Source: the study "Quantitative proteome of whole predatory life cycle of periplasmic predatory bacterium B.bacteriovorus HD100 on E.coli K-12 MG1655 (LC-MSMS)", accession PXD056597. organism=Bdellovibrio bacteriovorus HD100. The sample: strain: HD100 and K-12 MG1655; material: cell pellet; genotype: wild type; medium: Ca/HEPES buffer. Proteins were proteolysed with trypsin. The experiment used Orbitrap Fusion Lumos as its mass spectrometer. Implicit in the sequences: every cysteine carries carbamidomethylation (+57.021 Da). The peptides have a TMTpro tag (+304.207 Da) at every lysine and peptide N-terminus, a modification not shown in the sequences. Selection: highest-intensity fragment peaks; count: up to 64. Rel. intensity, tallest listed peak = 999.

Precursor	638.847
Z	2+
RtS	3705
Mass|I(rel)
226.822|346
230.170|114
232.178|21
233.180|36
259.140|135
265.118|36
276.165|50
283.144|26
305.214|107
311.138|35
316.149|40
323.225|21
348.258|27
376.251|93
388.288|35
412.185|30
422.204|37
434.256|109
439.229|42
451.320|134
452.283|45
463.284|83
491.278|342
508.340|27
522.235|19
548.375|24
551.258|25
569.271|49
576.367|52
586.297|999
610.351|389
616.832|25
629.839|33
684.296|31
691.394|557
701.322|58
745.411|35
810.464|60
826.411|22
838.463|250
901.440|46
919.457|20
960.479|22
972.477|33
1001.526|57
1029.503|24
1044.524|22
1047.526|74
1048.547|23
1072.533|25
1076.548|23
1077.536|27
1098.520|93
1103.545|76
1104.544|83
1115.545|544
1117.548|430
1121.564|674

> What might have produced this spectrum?
ASLDFYTR (high)

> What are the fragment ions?
259.14 y2-NH3; 276.17 y2; 305.21 cleaved tag; 316.15 internal SLD; 348.26 a1; 376.25 b1; 412.19 internal FYT; 422.20 y3-NH3; 439.23 y3; 463.28 b2; 548.38 a3; 569.27 y4-NH3; 576.37 b3; 586.30 y4; 629.84 precursor-H2O 2+; 684.30 y5-NH3; 691.39 b4; 701.32 y5; 810.46 a5; 838.46 b5; 901.44 y7; 1001.53 b6

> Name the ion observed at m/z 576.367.
That's b3 at m/z 576.367, in other words the first 3 residues (ASL), charge 1+.